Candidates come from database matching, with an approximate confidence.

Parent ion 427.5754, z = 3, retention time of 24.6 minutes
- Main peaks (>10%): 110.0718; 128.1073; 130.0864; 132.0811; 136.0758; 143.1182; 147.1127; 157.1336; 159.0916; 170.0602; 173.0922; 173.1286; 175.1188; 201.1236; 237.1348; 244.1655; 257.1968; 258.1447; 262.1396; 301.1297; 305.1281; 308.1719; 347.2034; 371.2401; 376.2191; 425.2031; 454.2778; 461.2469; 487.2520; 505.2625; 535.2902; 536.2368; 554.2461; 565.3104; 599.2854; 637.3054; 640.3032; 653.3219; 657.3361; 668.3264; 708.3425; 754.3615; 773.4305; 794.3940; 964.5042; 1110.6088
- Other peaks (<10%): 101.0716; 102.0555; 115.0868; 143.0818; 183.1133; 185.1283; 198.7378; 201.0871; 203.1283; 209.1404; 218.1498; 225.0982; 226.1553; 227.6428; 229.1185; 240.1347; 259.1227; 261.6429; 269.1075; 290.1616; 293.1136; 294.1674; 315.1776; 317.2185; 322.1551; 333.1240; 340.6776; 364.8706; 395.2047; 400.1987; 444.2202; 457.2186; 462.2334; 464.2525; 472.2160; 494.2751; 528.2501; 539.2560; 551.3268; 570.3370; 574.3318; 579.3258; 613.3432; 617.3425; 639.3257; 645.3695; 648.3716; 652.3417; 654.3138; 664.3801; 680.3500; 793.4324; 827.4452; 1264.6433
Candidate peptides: {"AVHSIGVYHVAK": "99%"}
Modifications: none
Mass error: +0.5 ppm
Share of listed intensity explained: 26%
Backbone bonds with an ion: 10 of 11
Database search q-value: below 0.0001
From protein: HD domain-containing protein (FUT82_15730, A0A0B7H226)
Fragment annotation:
110.07  immonium H
130.09  y1-17
136.08  immonium Y
143.12  a2
147.11  y1
201.12  y2-17
218.15  y2
227.64  y4^2
240.13  internal SIG-18
258.14  internal SIG
290.16  b3-18
308.17  b3
317.22  y3
395.20  b4
400.20  internal VYH
454.28  y4
457.22  internal GVYH
565.31  b6
617.34  y5
664.38  b7
773.43  y7
827.45  b8
964.50  b9
1110.61  y10

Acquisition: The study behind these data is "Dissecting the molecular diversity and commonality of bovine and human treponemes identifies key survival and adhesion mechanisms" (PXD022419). Sample conditions: organism: Treponema phagedenis; material: cell pellet. The protease here was trypsin. The instrument in this experiment was Q Exactive.